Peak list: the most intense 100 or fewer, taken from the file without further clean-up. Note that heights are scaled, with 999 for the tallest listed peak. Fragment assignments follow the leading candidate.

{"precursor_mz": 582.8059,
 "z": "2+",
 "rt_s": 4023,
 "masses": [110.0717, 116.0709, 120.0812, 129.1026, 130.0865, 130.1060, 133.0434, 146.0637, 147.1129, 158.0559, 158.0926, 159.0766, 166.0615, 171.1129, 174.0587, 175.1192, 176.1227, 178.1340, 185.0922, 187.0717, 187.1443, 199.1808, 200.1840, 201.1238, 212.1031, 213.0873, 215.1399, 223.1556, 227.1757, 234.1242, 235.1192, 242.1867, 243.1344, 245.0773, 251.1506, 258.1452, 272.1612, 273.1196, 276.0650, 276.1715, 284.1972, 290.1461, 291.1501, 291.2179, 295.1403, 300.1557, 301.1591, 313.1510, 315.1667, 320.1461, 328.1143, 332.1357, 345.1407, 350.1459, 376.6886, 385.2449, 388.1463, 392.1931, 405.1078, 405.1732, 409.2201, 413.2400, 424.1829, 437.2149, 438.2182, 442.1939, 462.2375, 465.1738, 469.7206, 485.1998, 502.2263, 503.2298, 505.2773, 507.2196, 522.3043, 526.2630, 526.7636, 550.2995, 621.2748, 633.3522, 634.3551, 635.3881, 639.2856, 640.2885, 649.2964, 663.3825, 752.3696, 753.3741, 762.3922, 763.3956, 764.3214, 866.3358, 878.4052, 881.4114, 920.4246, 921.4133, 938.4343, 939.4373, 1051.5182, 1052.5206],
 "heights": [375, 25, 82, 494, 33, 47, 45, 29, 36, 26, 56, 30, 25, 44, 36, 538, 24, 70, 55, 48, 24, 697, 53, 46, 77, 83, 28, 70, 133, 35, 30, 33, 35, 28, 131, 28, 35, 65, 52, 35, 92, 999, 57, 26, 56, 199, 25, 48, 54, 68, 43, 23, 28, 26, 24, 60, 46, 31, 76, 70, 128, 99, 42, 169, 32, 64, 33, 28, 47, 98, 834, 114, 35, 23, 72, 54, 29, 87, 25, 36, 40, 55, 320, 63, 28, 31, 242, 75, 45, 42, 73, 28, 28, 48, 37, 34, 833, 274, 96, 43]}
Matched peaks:
* 110.0717 = imm(H)
* 158.0926 = y1-NH3
* 159.0766 = int GE-CO
* 171.1129 = int IG
* 175.1192 = y1
* 176.1227 = y1 isotope
* 185.0922 = int PD-CO
* 187.0717 = int GE
* 199.1808 = a2
* 200.1840 = a2 isotope
* 213.0873 = int PD
* 215.1399 = int EL-CO
* 223.1556 = int LH-CO
* 227.1757 = b2
* 235.1192 = int HP
* 243.1344 = int EL
* 251.1506 = int LH
* 273.1196 = y2-NH3
* 284.1972 = b3
* 290.1461 = y2
* 291.1501 = y2 isotope
* 300.1557 = int IGE
* 301.1591 = int IGE isotope
* 320.1461 = y5++
* 328.1143 = int PDD
* 350.1459 = int HPD
* 376.6886 = y6++
* 385.2449 = a4
* 388.1463 = y3-NH3
* 405.1732 = y3
* 413.2400 = b4
* 437.2149 = int GELH
* 438.2182 = int GELH isotope
* 465.1738 = int HPDD
* 469.7206 = y8++
* 485.1998 = y4-NH3
* 502.2263 = y4
* 503.2298 = y4 isotope
* 526.2630 = y9++
* 526.7636 = y9++ isotope
* 621.2748 = y5-H2O
* 635.3881 = a6
* 639.2856 = y5
* 640.2885 = y5 isotope
* 663.3825 = b6
* 752.3696 = y6
* 753.3741 = y6 isotope
* 881.4114 = y7
* 920.4246 = y8-H2O
* 921.4133 = y8-NH3
* 938.4343 = y8
* 939.4373 = y8 isotope
* 1051.5182 = y9
* 1052.5206 = y9 isotope
Assignment: IIGELHPDDR, very strong, 99%
Mods: none | Elemental formula: C50H81N15O17 | Monoisotopic mass: 1163.5935 Da | Protein's organism: Mus musculus | Observed mass: 1163.597 Da | Peptide ends: one end was not made by the enzyme

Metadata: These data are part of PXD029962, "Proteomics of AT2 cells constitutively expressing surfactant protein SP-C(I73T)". In terms of species, the sample is from Mus musculus. Experimental condition: strain: C57BL/6J; material: isolated lung alveolar type 2 cells; genotype: Sftpc I73T knock-in (I73T/CreERT). Digest: trypsin. Acquisition details: instrument Q Exactive HF, fragmentation HCD.